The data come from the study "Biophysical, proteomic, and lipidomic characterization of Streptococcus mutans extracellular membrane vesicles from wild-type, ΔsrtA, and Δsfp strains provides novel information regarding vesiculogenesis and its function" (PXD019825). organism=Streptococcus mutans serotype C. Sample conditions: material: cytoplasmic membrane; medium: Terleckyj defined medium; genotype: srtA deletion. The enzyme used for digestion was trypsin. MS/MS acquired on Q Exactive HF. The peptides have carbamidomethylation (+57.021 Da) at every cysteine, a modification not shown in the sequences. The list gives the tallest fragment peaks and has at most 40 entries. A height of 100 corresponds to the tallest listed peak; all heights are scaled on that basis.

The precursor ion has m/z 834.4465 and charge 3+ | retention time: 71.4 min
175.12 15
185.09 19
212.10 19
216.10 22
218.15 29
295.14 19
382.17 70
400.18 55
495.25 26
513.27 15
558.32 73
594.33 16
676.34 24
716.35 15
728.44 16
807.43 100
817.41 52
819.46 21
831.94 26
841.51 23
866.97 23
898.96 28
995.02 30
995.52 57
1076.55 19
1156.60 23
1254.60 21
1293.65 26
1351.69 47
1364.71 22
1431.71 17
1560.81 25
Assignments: 218.15 is y2 +AK | 558.32 is y5 +PKD | 728.44 is y7 +GL | 841.51 is y8 +L | 1156.60 is y11 +AED | 1364.71 is y13 +AH | 1560.81 is y15 +PV | 995.02 is y19^2 | 185.09 is b2 +SP | 400.18 is b4 +NT | 513.27 is b5 +I | 382.17 is b4-H2O | 495.25 is b5-H2O | 594.33 is b6-H2O | 1076.55 is b21-NH3^2 | 212.10 is internal-PN | 216.10 is internal-NT | 995.52 is y19^2 iso1
Suggested sequence: SPNTIVLDTPVAHAEDLGLPKDAK - 0.90
PTMs: none
Cleavages seen: 10 of 23
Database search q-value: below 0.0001
Precursor neutral mass: 2500.318 Da
Residues the ladder does not order: S1-P2, N3-T4, V6-T9, P10-V11, A12-H13, A14-D16, G18-L19, P20-D22, A23-K24